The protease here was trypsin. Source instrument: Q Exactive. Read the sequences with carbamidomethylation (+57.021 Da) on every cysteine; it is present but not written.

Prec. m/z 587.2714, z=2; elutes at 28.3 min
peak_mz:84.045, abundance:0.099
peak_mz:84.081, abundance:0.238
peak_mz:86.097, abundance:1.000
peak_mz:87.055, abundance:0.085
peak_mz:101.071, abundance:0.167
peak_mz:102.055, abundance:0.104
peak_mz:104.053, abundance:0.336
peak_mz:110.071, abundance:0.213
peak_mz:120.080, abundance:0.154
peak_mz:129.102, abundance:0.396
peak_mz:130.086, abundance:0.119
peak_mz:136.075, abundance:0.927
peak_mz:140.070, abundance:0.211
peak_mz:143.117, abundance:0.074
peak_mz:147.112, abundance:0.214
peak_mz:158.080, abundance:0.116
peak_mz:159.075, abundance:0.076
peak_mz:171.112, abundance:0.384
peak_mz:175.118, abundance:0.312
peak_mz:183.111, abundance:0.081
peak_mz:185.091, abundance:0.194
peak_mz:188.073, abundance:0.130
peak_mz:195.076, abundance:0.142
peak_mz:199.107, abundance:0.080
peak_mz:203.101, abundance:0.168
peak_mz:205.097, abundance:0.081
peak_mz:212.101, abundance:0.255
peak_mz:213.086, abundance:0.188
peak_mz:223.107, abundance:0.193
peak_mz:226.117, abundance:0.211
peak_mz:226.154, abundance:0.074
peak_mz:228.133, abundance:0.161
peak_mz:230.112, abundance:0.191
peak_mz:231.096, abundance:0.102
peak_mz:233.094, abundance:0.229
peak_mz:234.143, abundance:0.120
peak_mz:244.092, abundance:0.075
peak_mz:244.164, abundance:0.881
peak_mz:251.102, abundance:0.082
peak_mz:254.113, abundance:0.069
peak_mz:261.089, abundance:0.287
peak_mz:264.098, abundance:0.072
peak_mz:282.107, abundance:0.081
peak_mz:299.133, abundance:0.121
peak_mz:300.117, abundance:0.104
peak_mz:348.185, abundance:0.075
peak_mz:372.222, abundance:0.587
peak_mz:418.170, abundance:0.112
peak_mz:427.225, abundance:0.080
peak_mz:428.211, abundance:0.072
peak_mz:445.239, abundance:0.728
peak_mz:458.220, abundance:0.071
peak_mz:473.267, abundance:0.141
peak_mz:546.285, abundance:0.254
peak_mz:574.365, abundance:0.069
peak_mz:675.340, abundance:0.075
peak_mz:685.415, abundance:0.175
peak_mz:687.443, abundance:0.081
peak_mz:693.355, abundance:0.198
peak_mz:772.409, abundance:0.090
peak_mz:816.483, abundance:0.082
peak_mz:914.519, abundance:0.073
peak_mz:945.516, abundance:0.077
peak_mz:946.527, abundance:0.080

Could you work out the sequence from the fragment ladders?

The precursor at m/z 587.2714, charge 2+, has a neutral mass of 1172.528 Da.

y ladder from the C-terminus, baseline water + proton = 19.018:
y1 147.112: +128.094 = K
y2 234.143: +87.031 = S
y3 348.185: +114.042 = N
y4 445.239: +97.054 = P
y5 546.285: +101.046 = T
y6 693.355: +147.070 = F
Step from the last y ion to MH+: 480.18 = an unassigned stretch

Partial sequence: [gap 480.18]FTPNSK.

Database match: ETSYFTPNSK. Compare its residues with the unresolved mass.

- ETSY: calculated 480.186, observed 480.18
Total: 1172.535 Da calculated, 1172.528 Da from the precursor.

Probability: 99%
Fragment annotation: [(147.112, "y1 +K"), (234.143, "y2 +S"), (348.185, "y3 +N"), (445.239, "y4 +P"), (546.285, "y5 +T"), (693.355, "y6 +F"), (231.096, "b2 +ET"), (129.102, "y1-H2O"), (130.086, "y1-NH3"), (427.225, "y4-H2O"), (428.211, "y4-NH3"), (675.340, "y6-H2O"), (213.086, "b2-H2O"), (300.117, "b3-H2O"), (102.055, "a1"), (203.101, "a2"), (299.133, "internal PNS"), (84.045, "imm E-H2O"), (84.081, "imm K-NH3"), (87.055, "imm N"), (120.080, "imm F"), (136.075, "imm Y")]
Apparently also in the isolation window: METQVLTPQK/2 at m/z 587.81, with b2 261.089, y3 372.222, y4 473.267, y6 685.415, y8 914.519